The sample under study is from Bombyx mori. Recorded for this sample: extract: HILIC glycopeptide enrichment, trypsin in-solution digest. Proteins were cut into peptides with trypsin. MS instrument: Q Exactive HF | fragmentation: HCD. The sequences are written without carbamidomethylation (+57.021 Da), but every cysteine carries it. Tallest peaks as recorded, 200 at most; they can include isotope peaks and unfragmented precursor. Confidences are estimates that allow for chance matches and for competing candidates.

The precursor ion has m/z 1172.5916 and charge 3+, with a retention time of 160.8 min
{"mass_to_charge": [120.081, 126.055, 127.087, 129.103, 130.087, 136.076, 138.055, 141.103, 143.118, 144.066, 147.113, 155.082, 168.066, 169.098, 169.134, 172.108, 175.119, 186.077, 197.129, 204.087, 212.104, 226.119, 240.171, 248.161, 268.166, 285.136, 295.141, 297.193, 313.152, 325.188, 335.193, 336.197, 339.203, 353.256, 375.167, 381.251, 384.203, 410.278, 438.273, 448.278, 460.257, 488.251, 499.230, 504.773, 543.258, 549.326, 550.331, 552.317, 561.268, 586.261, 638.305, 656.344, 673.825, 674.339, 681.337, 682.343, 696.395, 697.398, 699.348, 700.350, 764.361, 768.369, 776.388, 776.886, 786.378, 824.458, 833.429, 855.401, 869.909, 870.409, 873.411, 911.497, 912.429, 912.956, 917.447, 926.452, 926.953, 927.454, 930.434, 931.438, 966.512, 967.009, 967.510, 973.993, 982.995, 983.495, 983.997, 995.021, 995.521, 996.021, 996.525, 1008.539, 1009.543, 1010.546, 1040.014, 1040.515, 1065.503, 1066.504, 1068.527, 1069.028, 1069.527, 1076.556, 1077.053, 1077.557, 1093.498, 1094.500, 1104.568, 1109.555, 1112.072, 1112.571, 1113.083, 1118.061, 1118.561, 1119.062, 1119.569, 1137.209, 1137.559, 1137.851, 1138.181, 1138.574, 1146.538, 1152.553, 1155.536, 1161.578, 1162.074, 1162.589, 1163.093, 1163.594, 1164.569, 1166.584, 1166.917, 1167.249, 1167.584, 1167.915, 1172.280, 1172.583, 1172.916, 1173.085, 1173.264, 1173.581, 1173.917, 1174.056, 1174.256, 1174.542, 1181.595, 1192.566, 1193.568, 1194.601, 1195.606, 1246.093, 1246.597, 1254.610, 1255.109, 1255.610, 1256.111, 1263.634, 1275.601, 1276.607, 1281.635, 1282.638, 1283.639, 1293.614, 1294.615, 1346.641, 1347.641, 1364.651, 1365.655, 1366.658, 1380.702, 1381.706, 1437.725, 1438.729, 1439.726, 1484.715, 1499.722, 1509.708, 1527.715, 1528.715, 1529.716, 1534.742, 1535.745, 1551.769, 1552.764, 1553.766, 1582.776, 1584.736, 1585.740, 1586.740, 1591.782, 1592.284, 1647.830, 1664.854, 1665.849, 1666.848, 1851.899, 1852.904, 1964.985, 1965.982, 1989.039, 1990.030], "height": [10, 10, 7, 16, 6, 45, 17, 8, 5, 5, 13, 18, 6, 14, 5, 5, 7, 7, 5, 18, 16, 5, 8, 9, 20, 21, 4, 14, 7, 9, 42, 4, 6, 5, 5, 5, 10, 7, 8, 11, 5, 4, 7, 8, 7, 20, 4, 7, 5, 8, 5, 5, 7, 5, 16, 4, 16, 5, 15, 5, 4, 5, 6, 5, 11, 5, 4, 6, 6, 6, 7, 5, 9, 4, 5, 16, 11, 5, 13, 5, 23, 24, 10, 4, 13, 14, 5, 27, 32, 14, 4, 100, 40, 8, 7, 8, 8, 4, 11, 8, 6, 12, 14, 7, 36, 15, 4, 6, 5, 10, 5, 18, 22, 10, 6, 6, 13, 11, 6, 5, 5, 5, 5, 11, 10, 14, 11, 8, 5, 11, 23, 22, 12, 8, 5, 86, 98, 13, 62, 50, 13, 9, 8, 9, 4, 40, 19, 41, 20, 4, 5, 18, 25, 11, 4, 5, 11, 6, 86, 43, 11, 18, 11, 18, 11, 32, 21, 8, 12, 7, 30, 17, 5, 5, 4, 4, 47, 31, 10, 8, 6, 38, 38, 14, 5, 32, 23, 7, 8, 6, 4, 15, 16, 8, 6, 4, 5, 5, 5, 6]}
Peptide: FHVDSISSGYVTAYGPGLINGVSGEPSQFTISTK
Confidence: confident, 99%
Modified residues: none | Chemical formula: C158H239N39O52 | Calculated mass: 3514.7256 Da | Bonds covered: 29 of 33 | Residues the ladder does not order: F1-H2, P16-G17, G24-E25, P26-S27
Assigned peaks: 120.08 (Imm-F), 127.09 (internal-GP-CO), 129.10 (y1-H2O), 130.09 (y1-NH3), 136.08 (Imm-Y), 147.11 (y1), 155.08 (internal-GP), 212.10 (internal-GPG), 248.16 (y2), 268.17 (internal-PGL), 285.14 (b2), 295.14 (internal-PSQ-H2O), 313.15 (internal-PSQ), 325.19 (internal-GPGL), 335.19 (y3), 336.20 (y3 iso1), 375.17 (internal-YGPG), 381.25 (internal-PGLI), 384.20 (b3), 448.28 (y4), 499.23 (b4), 504.77 (y9²⁺), 549.33 (y5), 550.33 (y5 iso1), 552.32 (internal-PGLING), 561.27 (internal-PSQFT), 586.26 (b5), 638.31 (b12-H2O²⁺), 673.83 (b13-H2O²⁺), 681.34 (b6-H2O), 682.34 (b6-H2O iso1), 696.40 (y6), 697.40 (y6 iso1), 699.35 (b6), 700.35 (b6 iso1), 764.36 (b14²⁺), 768.37 (b7-H2O), 776.39 (y15²⁺), 776.89 (y15²⁺ iso1), 786.38 (b7), 824.46 (y7), 855.40 (b8-H2O), 869.91 (b17²⁺), 870.41 (b17²⁺ iso1), 873.41 (b8), 912.43 (b9-H2O), 917.45 (b18-H2O²⁺), 926.45 (b18²⁺), 926.95 (b18²⁺ iso1), 927.45 (b18²⁺ iso2), 930.43 (b9), 931.44 (b9 iso1), 966.51 (y19²⁺), 967.01 (y19²⁺ iso1), 967.51 (y19²⁺ iso2), 973.99 (b19-H2O²⁺), 983.00 (b19²⁺), 983.50 (b19²⁺ iso1), 984.00 (b19²⁺ iso2), 995.02 (y20²⁺), 995.52 (y20²⁺ iso1), 996.02 (y20²⁺ iso2), 996.53 (y20²⁺ iso3), 1008.54 (y9), 1009.54 (y9 iso1), 1010.55 (y9 iso2), 1040.01 (b20²⁺), 1040.52 (b20²⁺ iso1), 1065.50 (a10), 1066.50 (a10 iso1), 1068.53 (b21²⁺), 1069.03 (b21²⁺ iso1), 1069.53 (b21²⁺ iso2), 1076.56 (y21²⁺), 1077.05 (y21²⁺ iso1), 1077.56 (y21²⁺ iso2), 1093.50 (b10), 1094.50 (b10 iso1), 1109.56 (b22-NH3²⁺), 1112.07 (y22²⁺), 1112.57 (y22²⁺ iso1), 1118.06 (b22²⁺), 1118.56 (b22²⁺ iso1), 1119.06 (b22²⁺ iso2), 1119.57 (b22²⁺ iso3), 1161.58 (b23²⁺), 1162.07 (b23²⁺ iso1), 1164.57 (a11), 1166.58 (prec-H2O³⁺), 1166.92 (prec-H2O³⁺ iso1), 1167.25 (prec-H2O³⁺ iso2), 1167.58 (prec-H2O³⁺ iso3), 1172.58 (prec³⁺), 1172.92 (prec³⁺ iso1), 1192.57 (b11), 1193.57 (b11 iso1), 1194.60 (y11), 1195.61 (y11 iso1), 1246.09 (b25-NH3²⁺), 1246.60 (b25-NH3²⁺ iso1), 1254.61 (b25²⁺), 1255.11 (b25²⁺ iso1), 1255.61 (b25²⁺ iso2), 1256.11 (b25²⁺ iso3), 1263.63 (y12-H2O), 1275.60 (b12-H2O), 1276.61 (b12-H2O iso1), 1281.64 (y12), 1282.64 (y12 iso1), 1283.64 (y12 iso2), 1293.61 (b12), 1294.62 (b12 iso1), 1346.64 (b27²⁺), 1364.65 (b13), 1365.66 (b13 iso1), 1366.66 (b13 iso2), 1380.70 (y13), 1381.71 (y13 iso1), 1437.73 (y14), 1438.73 (y14 iso1), 1439.73 (y14 iso2), 1499.72 (a14), 1509.71 (b14-H2O), 1527.72 (b14), 1528.72 (b14 iso1), 1529.72 (b14 iso2), 1534.74 (b30²⁺), 1551.77 (y15), 1552.76 (y15 iso1), 1553.77 (y15 iso2), 1582.78 (b31-NH3²⁺), 1584.74 (b15), 1585.74 (b15 iso1), 1586.74 (b15 iso2), 1647.83 (y16-NH3), 1664.85 (y16), 1665.85 (y16 iso1), 1666.85 (y16 iso2), 1851.90 (b18), 1852.90 (b18 iso1), 1964.99 (b19), 1965.98 (b19 iso1), 1989.04 (y20), 1990.03 (y20 iso1)